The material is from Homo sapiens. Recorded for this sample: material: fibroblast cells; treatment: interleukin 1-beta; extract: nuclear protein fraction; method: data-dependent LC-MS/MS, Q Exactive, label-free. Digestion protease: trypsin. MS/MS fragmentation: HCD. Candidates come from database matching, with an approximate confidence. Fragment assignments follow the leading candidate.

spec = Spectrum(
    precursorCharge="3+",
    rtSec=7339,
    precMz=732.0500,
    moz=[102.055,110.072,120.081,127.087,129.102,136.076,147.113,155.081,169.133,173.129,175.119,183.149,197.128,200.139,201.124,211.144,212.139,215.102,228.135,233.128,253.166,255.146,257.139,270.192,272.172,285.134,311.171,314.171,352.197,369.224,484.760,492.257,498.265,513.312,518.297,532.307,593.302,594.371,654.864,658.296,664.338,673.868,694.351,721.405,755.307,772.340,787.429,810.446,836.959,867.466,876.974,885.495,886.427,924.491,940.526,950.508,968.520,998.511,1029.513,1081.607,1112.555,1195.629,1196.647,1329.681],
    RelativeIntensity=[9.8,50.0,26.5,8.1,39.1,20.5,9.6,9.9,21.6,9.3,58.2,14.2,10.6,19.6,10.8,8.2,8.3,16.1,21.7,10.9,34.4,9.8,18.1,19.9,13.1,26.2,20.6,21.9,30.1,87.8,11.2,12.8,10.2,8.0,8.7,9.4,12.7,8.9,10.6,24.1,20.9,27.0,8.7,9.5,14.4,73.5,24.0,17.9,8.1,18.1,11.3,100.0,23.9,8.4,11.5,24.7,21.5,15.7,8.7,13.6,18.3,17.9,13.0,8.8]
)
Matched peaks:
y1+	175.12
y2+	272.17
y3+	369.22
y4+	498.27
y5+	658.30
y6+	772.34
y8+	998.51
y9+	1112.56
b2+	270.19
b5+	594.37
b7+	810.45
b8+	867.47
b9+	968.52
b9++	484.76
b10+	1081.61
b11+	1195.63
b12++	654.86
y2-NH3+	255.15
y3-NH3+	352.20
y6-NH3+	755.31
b2-NH3+	253.17
b2-NH3++	127.09
b9-H2O+	950.51
b10-H2O++	532.31
a9+	940.53
int PL-CO	183.15
int LN-CO	200.14
int PL	211.14
int LN	228.14
imm(E)	102.06
Peptide candidates: {"IRPLNSEGTLNLLNC(+57.02)EPPR selected as M+1": "good"}
Modified residues: carbamidomethylation on C15
Intensity explained: 50%
Cleavages seen: 14 of 18
From protein: Serine/threonine-protein kinase MRCK beta (CDC42BPB, Q9Y5S2)
Position in protein: 1503-1521
Protein's organism: Homo sapiens
Residues the ladder does not order: I1-R2, P3-N5, S6-E7